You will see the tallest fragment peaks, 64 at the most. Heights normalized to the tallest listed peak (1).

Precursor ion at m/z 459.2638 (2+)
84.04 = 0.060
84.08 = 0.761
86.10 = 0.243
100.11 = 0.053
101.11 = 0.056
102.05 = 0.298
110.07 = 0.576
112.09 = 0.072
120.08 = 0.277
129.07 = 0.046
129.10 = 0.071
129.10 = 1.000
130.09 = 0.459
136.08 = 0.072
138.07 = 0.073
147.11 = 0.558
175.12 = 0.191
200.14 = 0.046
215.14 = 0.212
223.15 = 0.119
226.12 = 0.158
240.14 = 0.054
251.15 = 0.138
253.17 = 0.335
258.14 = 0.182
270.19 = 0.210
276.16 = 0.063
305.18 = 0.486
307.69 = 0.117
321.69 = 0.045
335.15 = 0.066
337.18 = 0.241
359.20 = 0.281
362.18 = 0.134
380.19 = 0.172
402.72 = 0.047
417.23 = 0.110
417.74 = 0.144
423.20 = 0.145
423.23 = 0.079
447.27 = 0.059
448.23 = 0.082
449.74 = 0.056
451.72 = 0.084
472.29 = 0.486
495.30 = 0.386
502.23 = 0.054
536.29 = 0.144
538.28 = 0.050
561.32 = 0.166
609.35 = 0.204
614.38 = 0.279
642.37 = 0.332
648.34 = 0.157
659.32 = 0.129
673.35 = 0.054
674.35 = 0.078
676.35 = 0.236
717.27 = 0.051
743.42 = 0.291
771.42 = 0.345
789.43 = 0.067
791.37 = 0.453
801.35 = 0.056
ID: LRPQFEK (prob. 0.95)
Modified residues: none
Molecular formula: C42H68N12O11
Theoretical neutral mass: 916.5131 Da
Error: -0.0 ppm
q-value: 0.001
Observed mass: 916.513 Da
Ion assignments: 129.10: y1-H2O+; 84.08: immonium K-NH3; 147.11: y1+; 130.09: y1-NH3+; 495.30: b4+; 771.42: b6+; 253.17: b2-NH3+; 642.37: b5+; 102.05: immonium E; 743.42: a6+; 614.38: a5+; 120.08: immonium F; 86.10: immonium L/I; 270.19: b2+; 258.14: y2-H2O+; 648.34: y5+; 423.23: y3+; 112.09: immonium R-NH3; 276.16: y2+; 84.04: immonium E-H2O; 101.11: immonium K; 502.23: int. PQFE; 402.72: y6++; 321.69: b5++
Probably mixed in: KDDLIC[Carbamidomethyl]R (2+), giving 175.12: y1+; 335.15: y2+; 448.23: y3+; 561.32: y4+; 676.35: y5+; 791.37: y6+

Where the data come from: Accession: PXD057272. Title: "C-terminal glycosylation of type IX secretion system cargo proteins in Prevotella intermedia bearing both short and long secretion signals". Taxon: Prevotella intermedia ATCC 25611 = DSM 20706. Sample conditions: strain: ATCC 25611; medium: brain-heart infusion and tryptic soy broth with hemin, vitamin K and cysteine; time: 24 h growth. Digested with trypsin. Instrument of acquisition: Orbitrap Fusion Lumos.